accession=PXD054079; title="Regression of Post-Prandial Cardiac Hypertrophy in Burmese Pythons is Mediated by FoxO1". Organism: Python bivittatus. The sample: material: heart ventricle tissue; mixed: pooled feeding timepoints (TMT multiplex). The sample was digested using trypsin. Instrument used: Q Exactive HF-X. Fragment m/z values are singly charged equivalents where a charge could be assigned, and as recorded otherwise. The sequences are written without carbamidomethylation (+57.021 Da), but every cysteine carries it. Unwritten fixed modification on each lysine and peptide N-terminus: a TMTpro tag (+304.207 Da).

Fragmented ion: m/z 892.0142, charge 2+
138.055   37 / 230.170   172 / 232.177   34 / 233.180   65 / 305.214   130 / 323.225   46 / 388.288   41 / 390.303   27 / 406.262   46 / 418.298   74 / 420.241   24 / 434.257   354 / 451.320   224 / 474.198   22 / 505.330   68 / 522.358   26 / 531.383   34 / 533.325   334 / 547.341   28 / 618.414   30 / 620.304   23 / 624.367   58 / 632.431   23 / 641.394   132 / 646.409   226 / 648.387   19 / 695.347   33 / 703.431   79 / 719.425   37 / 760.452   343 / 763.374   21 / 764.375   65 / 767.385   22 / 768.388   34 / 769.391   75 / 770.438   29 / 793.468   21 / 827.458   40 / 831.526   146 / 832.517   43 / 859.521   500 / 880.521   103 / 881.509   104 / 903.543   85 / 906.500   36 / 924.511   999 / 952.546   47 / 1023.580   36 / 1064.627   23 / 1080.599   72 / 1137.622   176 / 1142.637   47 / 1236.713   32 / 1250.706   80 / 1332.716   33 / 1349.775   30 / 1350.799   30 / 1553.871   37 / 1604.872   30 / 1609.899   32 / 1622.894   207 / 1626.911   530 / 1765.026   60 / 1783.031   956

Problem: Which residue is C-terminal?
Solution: K, lysine.

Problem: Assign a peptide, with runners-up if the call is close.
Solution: EVIGGVPGEW[Trp->Kynurenin]K (prob. 0.90)

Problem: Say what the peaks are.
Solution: 305.214 (tag ion), 406.262 (a1), 434.257 (b1), 451.320 (y1), 474.198 (PGEW[Trp->Kynurenin] internal), 505.330 (a2), 533.325 (b2), 618.414 (a3), 624.367 (y2-NH3), 641.394 (y2), 646.409 (b3), 703.431 (b4), 760.452 (b5), 770.438 (y3), 827.458 (y4), 831.526 (a6), 859.521 (b6), 906.500 (y5-H2O), 924.511 (y5), 1023.580 (y6), 1080.599 (y7), 1137.622 (y8), 1142.637 (b9), 1250.706 (y9), 1332.716 (b10), 1349.775 (y10), 1783.031 (prec)

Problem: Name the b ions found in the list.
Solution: b1, b2, b3, b4, b5, b6, b9 and b10.